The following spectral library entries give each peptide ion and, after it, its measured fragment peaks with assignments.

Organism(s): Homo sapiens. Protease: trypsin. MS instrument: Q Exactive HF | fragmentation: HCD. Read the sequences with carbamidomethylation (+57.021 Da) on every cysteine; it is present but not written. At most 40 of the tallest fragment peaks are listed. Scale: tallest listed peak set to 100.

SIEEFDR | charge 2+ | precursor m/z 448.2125
110.072, 20
112.087, 5 [imm R-NH3]
115.087, 5
120.081, 19 [imm F]
128.107, 8
129.110, 32
136.076, 19
145.097, 5
158.092, 9 [y1-NH3]
159.092, 8
173.092, 6
173.129, 100 [a2]
175.119, 74 [y1]
195.087, 4
201.124, 10 [b2]
223.019, 6
230.130, 12
231.115, 10
259.221, 6
276.168, 7
360.027, 5
362.027, 10
383.219, 9
389.251, 13
414.177, 6
430.221, 10
431.204, 8
437.214, 13 [y3]
438.732, 4
439.234, 5
455.242, 6
498.243, 7
518.293, 9
566.254, 14 [y4]
590.311, 4
618.309, 8
619.341, 16
629.285, 5
677.288, 10 [y5-H2O]
695.299, 47 [y5]
Assignment confidence: 0.95

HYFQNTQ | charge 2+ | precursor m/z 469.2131
110.072, 100 [imm H]
120.081, 11 [imm F]
129.110, 32
130.050, 65 [y1-NH3]
136.039, 8
136.076, 25 [imm Y]
143.118, 78
147.077, 55 [y1]
156.078, 13
167.082, 15
171.076, 12
171.113, 14
175.119, 64
180.102, 18
195.077, 16
224.501, 15
248.123, 18 [y2]
259.076, 9
273.135, 43 [a2]
274.189, 27
276.136, 9 [int FQ]
301.130, 70 [b2]
417.371, 10
430.189, 54 [b3-H2O]
441.259, 11
448.198, 27 [b3]
465.226, 18
490.261, 26
573.295, 13
576.256, 25 [b4]
629.333, 8
637.299, 9 [y5]
677.356, 24
684.332, 9
689.344, 8
690.301, 13 [b5]
702.340, 31
706.406, 9
766.341, 22
863.484, 30
Assignment confidence: 0.95